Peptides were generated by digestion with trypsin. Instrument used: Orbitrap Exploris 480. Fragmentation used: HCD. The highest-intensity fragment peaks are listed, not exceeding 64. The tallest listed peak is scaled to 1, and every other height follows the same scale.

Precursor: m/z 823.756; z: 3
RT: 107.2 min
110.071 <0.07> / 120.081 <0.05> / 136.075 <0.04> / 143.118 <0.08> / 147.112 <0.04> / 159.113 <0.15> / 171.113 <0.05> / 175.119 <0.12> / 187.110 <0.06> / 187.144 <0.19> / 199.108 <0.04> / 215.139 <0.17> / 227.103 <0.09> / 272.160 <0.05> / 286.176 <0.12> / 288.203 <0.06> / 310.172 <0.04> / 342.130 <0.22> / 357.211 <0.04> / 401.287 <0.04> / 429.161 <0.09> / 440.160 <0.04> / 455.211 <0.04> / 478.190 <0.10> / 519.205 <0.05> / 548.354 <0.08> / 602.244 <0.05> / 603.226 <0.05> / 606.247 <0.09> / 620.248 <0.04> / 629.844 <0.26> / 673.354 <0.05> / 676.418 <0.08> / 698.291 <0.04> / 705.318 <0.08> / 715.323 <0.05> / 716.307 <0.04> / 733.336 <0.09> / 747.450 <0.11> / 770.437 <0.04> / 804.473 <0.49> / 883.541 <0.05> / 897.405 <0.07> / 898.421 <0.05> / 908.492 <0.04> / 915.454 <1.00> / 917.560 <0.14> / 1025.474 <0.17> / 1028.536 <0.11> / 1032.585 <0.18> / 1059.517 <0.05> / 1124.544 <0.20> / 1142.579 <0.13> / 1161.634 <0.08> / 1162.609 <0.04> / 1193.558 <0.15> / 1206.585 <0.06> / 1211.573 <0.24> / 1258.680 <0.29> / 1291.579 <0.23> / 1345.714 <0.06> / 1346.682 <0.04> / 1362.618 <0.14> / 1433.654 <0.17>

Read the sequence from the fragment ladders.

Neutral precursor mass: 2468.246 Da, from m/z 823.756 at charge 3+.

Reading the y ions from the C-terminus, with water plus a proton (19.018) as the start:
y1 175.119: +156.101 = R
y2 288.203: +113.084 = L/I
y3 401.287: +113.084 = L/I
y4 548.354: +147.067 = F
y5 676.418: +128.064 = Q
y6 747.450: +71.032 = A
y7 804.473: +57.023 = G
y8 917.560: +113.087 = L/I
y9 1032.585: +115.025 = D
y10 1161.634: +129.049 = E
y11 1258.680: +97.046 = P
y12 1345.714: +87.034 = S
MH+ - last y ion: 1123.54 = an open gap

Stepping through the b ions from the N-terminus, beginning from a proton (1.007):
b2 171.113: +170.106 = maybe A + V, or G + L/I; order not shown
b3 272.160: +101.047 = T
b ion 897.405: +625.245 = an open gap
b ion 1025.474: +128.069 = Q
b ion 1124.544: +99.070 = V
b ion 1211.573: +87.029 = S

Putting the steps together: <170.106>T<625.245>QVSPEDLGAQFLLR. This is not a full sequence. L = Leu or Ile.

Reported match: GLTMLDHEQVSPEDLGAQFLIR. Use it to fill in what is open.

170.106 = GL (calculated 170.106)
625.245 = MLDHE (calculated 625.253)
The peptide's calculated mass is 2468.237 Da.

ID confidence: 99%
Identified fragments: 110.071 imm(H), 120.081 imm(F), 143.118 a2+, 159.113 int(VS-CO), 171.113 b2+, 175.119 y1+, 187.110 int(VS), 187.144 int(LT-CO), 199.108 int(PE-CO), 215.139 int(LT), 227.103 int(PE), 272.160 b3+, 288.203 y2+, 342.130 int(PED), 401.287 y3+, 429.161 int(SPED), 455.211 int(PEDL), 548.354 y4+, 629.844 y11++, 673.354 y12++, 676.418 y5+, 747.450 y6+, 804.473 y7+, 897.405 b8+, 917.560 y8+, 1025.474 b9+, 1032.585 y9+, 1124.544 b10+, 1161.634 y10+, 1193.558 b11-H2O+, 1211.573 b11+, 1258.680 y11+, 1345.714 y12+